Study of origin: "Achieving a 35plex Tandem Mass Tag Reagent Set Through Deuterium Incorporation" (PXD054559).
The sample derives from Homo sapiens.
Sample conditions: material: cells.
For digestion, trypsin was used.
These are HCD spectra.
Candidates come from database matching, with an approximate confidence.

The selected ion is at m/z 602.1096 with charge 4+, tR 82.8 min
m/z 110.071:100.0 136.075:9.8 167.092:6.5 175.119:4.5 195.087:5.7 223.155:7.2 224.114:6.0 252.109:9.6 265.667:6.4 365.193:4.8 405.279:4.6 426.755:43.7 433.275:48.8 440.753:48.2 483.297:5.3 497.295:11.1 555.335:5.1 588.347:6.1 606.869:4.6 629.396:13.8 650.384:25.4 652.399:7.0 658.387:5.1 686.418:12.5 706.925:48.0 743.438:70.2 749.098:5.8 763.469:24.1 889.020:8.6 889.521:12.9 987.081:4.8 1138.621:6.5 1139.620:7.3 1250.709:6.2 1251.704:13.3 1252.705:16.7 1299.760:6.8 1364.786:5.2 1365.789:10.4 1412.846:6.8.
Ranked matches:
1) [TMTpro]-GAPVGGHILSYLLEK[TMTpro]SR (prob. 0.99)
Error: +0.2 ppm
Backbone bonds with an ion: 9 of 16
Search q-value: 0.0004
Source protein: Unconventional myosin-Ic (MYO1C, O00159)
Location: 210-226
Protein's organism: Homo sapiens
Order not shown by the fragments: G1-A2, P3-V4, Y11-S16
Marked peaks: 110.071: imm H, 136.075: imm Y, 167.092: int. GH-28, 175.119: y_1, 195.087: int. GH, 252.109: int. GGH, 365.193: int. GGHI, 405.279: a_2, 433.275: b_2, 440.753: b_7^2+, 497.295: b_8^2+, 588.347: b_10-18^2+, 606.869: y_7^2+, 629.396: b_4, 650.384: y_8^2+, 658.387: y_15^3+, 686.418: b_5, 706.925: y_9^2+, 743.438: b_6, 763.469: y_10^2+, 889.020: y_13^2+, 889.521: y_13^2+ M+1, 987.081: y_15^2+, 1299.760: y_8, 1412.846: y_9